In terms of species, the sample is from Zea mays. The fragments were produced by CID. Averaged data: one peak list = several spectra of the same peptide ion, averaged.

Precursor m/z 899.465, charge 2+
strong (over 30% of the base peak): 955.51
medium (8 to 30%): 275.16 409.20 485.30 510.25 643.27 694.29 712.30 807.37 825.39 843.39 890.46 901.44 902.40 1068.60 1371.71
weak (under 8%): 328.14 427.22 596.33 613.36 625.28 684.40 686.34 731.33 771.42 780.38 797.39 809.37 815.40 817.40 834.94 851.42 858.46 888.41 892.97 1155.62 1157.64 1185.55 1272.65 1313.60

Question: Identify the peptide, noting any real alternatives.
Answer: EPTVTDSLPSSAQPIQK [0.99]

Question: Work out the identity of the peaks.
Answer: {"y2": 275.16, "b3": 328.14, "b4-H2O": 409.20, "b4": 427.22, "y4": 485.30, "b5-H2O": 510.25, "y5-NH3": 596.33, "y5": 613.36, "b6-H2O": 625.28, "b6": 643.27, "y6": 684.40, "y13²⁺": 686.34, "b7-H2O": 712.30, "y7": 771.42, "a8": 815.40, "b8-H2O": 825.39, "y16²⁺": 834.94, "b8": 843.39, "y8": 858.46, "p-H2O²⁺": 890.46, "y9": 955.51, "y10": 1068.60, "y11": 1155.62, "b12": 1185.55, "b13": 1313.60, "y13": 1371.71}

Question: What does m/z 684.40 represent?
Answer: m/z: 684.40 | Ion: y6 | Description: the last 6 residues (AQPIQK), charge 1+